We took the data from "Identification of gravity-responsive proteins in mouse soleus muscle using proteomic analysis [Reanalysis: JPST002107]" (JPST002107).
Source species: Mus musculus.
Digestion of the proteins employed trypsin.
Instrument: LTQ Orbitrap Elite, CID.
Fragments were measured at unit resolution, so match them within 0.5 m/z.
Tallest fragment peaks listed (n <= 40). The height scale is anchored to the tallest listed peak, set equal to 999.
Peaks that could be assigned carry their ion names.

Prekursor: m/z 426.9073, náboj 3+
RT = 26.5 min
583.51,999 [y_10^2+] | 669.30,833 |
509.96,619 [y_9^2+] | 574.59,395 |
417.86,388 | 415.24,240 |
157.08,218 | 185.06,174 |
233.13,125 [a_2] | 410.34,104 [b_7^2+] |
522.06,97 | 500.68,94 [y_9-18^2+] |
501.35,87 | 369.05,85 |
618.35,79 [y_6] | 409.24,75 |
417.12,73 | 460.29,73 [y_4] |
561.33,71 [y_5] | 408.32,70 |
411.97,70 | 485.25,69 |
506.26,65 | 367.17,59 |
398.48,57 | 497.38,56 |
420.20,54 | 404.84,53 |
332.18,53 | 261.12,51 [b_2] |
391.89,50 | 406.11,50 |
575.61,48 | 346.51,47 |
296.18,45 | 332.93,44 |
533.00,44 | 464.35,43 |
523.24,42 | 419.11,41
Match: IFK[Carbamidomethyl]SQGTALEK - highly likely, 85% or something unlisted - less likely, 15%
Modified residues: carbamidomethylation on K3
Matched intensity: 37%
Bond coverage: 5 of 10
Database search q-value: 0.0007
Protein match: Malate dehydrogenase, cytoplasmic (Mdh1, P14152)
Location: 108-118
Taxon: Mus musculus
Measured neutral mass: 1277.700 Da